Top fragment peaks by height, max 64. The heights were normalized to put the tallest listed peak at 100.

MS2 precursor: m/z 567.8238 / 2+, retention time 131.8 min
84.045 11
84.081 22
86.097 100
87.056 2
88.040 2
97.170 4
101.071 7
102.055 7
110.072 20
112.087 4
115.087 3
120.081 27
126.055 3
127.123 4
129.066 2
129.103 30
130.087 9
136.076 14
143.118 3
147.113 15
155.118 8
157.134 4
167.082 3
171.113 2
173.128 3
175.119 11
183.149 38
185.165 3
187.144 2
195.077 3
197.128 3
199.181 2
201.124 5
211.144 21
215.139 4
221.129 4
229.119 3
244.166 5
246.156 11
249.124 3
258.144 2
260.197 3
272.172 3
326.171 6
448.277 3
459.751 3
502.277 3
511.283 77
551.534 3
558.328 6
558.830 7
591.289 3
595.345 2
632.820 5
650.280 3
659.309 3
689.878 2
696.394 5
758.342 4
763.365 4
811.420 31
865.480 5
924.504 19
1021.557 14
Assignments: y1 +K = 147.113, y2 +I = 260.197, y4 +ST = 448.277, y5 +F = 595.345, y6 +T = 696.394, y7 +D = 811.420, y8 +I = 924.504, y9 +P = 1021.557, y9^2+ = 511.283, b2 +IP = 211.144, y1-H2O = 129.103, y1-NH3 = 130.087, y9-H2O^2+ = 502.277, a2 = 183.149, TI-CO internal = 187.144, TI-H2O internal = 197.128, ID-CO internal = 201.124, TI internal = 215.139, TF-CO internal = 221.129, ID internal = 229.119, TF internal = 249.124, PID internal = 326.171, imm(K-NH3) = 84.081, imm(L/I) = 86.097, imm(D) = 88.040, imm(F) = 120.081
Sequences that fit:
1) IPIDTFSTIK (0.99)
Modifications: none; Calculated mass: 1133.6332 Da; Precursor error: -0.2 ppm; Matched intensity: 70%; Observed mass: 1133.633 Da; Stretches of unproven order: S7-T8

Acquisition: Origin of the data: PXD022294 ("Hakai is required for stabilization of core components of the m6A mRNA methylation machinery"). The sample originates from Drosophila melanogaster. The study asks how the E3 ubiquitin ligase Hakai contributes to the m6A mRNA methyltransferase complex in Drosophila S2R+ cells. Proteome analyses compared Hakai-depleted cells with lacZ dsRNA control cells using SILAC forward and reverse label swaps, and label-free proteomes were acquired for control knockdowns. The sample: strain: S2R+; material: cells; genotype: control knockdown (lacZ dsRNA). The protein sample was treated with trypsin for digestion. Instrument: Q Exactive Plus (fragmentation by HCD).